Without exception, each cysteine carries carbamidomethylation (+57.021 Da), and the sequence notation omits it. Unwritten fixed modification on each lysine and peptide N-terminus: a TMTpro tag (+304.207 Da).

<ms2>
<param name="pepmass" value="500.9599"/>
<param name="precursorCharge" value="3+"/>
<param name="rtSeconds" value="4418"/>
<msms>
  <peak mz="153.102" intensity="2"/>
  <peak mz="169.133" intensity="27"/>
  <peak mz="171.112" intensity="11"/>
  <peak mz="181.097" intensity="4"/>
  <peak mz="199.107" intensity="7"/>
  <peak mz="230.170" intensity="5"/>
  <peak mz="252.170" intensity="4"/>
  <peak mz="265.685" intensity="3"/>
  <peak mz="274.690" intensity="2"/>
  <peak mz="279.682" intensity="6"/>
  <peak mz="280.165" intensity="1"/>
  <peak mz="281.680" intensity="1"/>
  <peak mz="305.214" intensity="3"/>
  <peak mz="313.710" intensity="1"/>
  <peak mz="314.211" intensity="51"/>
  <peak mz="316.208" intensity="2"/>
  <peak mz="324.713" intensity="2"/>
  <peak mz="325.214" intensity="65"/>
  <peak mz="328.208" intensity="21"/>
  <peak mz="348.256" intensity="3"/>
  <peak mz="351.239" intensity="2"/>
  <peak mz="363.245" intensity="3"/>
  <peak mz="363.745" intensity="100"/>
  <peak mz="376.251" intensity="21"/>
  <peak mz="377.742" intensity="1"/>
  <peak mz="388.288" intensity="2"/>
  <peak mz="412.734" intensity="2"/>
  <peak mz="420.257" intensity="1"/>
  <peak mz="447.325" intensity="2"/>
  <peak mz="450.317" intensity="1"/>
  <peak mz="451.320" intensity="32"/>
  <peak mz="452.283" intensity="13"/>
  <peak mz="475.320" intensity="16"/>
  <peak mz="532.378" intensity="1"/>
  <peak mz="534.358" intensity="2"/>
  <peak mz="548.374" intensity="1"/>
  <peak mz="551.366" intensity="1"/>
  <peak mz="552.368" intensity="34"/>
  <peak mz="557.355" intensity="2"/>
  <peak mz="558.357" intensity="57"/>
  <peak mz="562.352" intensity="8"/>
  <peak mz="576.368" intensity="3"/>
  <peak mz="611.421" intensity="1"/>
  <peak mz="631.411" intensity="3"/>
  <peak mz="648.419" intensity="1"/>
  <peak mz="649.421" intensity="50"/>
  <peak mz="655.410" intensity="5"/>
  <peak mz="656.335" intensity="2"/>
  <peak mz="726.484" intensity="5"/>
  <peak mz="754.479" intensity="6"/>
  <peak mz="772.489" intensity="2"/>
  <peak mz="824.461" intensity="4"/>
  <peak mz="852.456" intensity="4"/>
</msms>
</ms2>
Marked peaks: internal PT-CO (171.112) | internal PT-H2O (181.097) | internal PT (199.107) | intact tag (305.214) | y3-H2O²⁺ (316.208) | y3²⁺ (325.214) | a1 (348.256) | b1 (376.251) | a2 (447.325) | y1 (451.320) | b2 (475.320) | y2-H2O (534.358) | y2 (552.368) | b3-H3PO4 (558.357) | y3-H2O (631.411) | y3 (649.421) | b4-H3PO4 (655.410) | b3 (656.335) | b5-H3PO4 (754.479) | a5 (824.461) | b5 (852.456)
Shortlist:
- AVT[Phospho]PVPTK (very high)
Modifications: phosphorylation on T3
Molecular formula: C53[13C]14H116N11[15N]4O20P
Mass error: -2.1 ppm
Backbone bonds with an ion: 6 of 7
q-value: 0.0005

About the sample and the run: Digestion enzyme: trypsin. Note that fragmentation was by HCD.